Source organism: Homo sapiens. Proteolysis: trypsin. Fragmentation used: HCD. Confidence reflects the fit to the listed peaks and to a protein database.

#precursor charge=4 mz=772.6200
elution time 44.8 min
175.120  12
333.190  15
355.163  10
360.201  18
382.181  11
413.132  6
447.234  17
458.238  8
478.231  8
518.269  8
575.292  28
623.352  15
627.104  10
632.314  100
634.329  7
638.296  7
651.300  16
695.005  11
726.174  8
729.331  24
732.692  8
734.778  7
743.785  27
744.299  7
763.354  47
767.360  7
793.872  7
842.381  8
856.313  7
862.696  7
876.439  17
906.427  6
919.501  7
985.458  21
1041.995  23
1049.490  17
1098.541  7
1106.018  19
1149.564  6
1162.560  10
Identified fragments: 175.120 y1 +R; 360.201 y4 +GGA; 447.234 y5 +S; 518.269 y6 +A; 575.292 y7 +G; 632.314 y8 +G; 763.354 y9 +M; 382.181 y9^2; 876.439 y10 +L; 842.381 b18^2; 355.163 int. PEQ; 478.231 int. PPPGE
Likeliest peptide: GAPPPGEPGLSHSGSEQ(+0.98)PEQTGLLMGGASGGAR 50% or GAPPPGEPGLSHSGSEQPEQ(+0.98)TGLLMGGASGGAR 25% or GAPPPGEPGLSHSGSEQPEQTGLLMGGASGGAR as its M+1 isotope 15%
Species: Homo sapiens